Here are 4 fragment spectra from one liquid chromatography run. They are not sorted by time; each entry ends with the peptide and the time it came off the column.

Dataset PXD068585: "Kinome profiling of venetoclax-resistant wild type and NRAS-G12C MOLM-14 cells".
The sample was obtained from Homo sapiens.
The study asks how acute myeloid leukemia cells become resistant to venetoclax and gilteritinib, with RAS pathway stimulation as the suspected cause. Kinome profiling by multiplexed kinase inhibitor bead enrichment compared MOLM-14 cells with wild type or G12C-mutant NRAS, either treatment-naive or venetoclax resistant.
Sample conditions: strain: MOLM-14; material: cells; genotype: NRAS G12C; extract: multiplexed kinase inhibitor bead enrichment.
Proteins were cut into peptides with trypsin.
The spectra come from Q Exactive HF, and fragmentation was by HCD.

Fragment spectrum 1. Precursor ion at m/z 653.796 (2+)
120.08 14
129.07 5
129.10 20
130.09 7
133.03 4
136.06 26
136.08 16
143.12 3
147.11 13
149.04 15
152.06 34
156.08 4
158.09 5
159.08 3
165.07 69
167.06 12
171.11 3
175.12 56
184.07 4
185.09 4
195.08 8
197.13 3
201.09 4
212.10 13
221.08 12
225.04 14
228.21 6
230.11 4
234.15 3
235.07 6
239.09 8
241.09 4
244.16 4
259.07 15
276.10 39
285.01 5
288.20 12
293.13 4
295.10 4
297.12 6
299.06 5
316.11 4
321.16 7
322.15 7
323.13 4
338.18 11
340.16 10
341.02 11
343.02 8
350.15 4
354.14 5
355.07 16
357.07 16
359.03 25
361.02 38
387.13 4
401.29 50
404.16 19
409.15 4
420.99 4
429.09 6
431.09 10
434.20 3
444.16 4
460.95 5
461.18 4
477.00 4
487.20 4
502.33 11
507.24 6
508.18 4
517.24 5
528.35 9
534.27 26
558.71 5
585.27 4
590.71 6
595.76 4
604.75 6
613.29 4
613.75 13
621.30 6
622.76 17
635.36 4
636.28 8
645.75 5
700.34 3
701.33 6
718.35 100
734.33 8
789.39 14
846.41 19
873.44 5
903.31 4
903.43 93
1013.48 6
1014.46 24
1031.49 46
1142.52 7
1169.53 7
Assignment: M(ox)QQGGAPSPFDR (confidence 0.99)
Assignments: 175.12 [y1], 534.27 [y4], 621.30 [y5], 718.35 [y6], 789.39 [y7], 846.41 [y8], 903.43 [y9], 1031.49 [y10], 276.10 [b2], 404.16 [b3], 461.18 [b4], 158.09 [y1-NH3], 517.24 [y4-NH3], 700.34 [y6-H2O], 701.33 [y6-NH3], 1013.48 [y10-H2O], 1014.46 [y10-NH3], 507.24 [y10-H2O++], 1142.52 [y11-NH3], 212.10 [b2-CH4SO], 259.07 [b2-NH3], 340.16 [b3-CH4SO], 387.13 [b3-NH3], 129.07 [internal-GA], 185.09 [internal-PS], 120.08 [immonium F]
RT: 48.3 min

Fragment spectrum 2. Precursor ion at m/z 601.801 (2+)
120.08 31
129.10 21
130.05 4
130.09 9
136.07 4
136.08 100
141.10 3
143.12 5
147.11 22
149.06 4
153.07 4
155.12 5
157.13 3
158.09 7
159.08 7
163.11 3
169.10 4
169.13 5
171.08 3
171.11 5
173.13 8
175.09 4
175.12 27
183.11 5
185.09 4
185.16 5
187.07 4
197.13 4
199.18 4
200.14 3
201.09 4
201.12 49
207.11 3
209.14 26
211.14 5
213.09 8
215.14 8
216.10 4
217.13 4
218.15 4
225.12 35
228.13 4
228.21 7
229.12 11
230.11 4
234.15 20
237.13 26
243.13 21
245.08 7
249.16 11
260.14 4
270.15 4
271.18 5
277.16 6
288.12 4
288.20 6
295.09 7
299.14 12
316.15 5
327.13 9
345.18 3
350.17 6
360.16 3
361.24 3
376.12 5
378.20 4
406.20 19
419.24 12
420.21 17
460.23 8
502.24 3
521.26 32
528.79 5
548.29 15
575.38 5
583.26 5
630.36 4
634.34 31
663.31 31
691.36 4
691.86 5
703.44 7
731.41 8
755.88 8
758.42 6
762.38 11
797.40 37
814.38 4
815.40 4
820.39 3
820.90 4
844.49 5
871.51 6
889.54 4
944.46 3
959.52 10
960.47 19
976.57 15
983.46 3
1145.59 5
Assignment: (ac)-SIYYITGESK (confidence 0.90)
Assignments: 147.11 [y1], 234.15 [y2], 420.21 [y4], 521.26 [y5], 634.34 [y6], 797.40 [y7], 960.47 [y8], 130.05 [b1], 243.13 [b2], 406.20 [b3], 129.10 [y1-H2O], 130.09 [y1-NH3], 345.18 [y3-H2O], 225.12 [b2-H2O], 215.14 [a2], 378.20 [a3], 288.12 [internal-TGE], 136.08 [immonium Y]
RT: 107.4 min

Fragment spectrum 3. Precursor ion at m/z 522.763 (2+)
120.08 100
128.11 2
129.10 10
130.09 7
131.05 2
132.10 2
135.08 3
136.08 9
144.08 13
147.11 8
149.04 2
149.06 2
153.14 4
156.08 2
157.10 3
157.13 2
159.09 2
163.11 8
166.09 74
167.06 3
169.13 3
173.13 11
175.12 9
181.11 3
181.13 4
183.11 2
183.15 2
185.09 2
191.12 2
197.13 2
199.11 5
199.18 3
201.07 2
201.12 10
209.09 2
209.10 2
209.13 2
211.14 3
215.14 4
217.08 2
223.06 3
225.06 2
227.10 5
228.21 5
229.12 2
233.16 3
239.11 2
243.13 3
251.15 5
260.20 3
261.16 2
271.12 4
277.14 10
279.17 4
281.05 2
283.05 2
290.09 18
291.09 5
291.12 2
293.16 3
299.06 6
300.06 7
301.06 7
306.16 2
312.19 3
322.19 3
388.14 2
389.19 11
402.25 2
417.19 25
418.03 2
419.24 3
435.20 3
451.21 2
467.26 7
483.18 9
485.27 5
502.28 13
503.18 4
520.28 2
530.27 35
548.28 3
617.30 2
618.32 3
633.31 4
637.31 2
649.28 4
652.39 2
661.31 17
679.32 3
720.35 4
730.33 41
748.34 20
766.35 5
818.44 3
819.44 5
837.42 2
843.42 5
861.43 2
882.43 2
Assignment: EPAHLMSLF (confidence 0.99)
Assignments: 166.09 [y1], 279.17 [y2], 227.10 [b2], 435.20 [b4], 548.28 [b5], 679.32 [b6], 766.35 [b7], 261.16 [y2-H2O], 209.09 [b2-H2O], 417.19 [b4-H2O], 530.27 [b5-H2O], 661.31 [b6-H2O], 748.34 [b7-H2O], 861.43 [b8-H2O], 199.11 [a2], 520.28 [a5], 173.13 [internal-SL-CO], 181.11 [internal-AH-CO], 183.11 [internal-SL-H2O], 201.12 [internal-SL], 209.10 [internal-AH], 251.15 [internal-HL], 306.16 [internal-PAH], 322.19 [internal-AHL], 419.24 [internal-PAHL], 637.31 [internal-PAHLMS], 120.08 [immonium F]
RT: 113.7 min

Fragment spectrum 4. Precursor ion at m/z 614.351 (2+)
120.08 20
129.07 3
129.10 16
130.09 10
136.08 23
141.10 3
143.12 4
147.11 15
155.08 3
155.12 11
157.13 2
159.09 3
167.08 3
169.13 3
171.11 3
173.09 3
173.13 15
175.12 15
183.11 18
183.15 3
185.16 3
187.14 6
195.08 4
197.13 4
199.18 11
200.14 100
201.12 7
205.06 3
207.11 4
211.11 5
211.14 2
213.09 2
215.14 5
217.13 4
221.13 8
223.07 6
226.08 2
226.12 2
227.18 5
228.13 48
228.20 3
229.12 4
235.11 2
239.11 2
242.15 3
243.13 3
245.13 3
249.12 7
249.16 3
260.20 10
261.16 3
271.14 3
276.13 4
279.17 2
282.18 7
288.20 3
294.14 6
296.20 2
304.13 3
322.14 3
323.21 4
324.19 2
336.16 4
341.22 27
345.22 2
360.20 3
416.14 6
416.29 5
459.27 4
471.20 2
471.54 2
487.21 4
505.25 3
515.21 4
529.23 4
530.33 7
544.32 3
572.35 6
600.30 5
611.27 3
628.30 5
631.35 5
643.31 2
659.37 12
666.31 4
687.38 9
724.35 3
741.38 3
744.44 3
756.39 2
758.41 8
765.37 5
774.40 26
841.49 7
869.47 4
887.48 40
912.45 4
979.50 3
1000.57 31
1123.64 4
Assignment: NLLLDENGVLK (confidence 0.99)
Assignments: 147.11 [y1], 260.20 [y2], 416.29 [y4], 530.33 [y5], 659.37 [y6], 774.40 [y7], 887.48 [y8], 1000.57 [y9], 228.13 [b2], 341.22 [b3], 129.10 [y1-H2O], 130.09 [y1-NH3], 756.39 [y7-H2O], 869.47 [y8-H2O], 211.11 [b2-NH3], 323.21 [b3-H2O], 324.19 [b3-NH3], 200.14 [a2], 199.18 [internal-LL-CO], 201.12 [internal-LD-CO], 227.18 [internal-LL], 229.12 [internal-LD], 271.14 [internal-NGV], 416.14 [internal-DENG]
RT: 98.6 min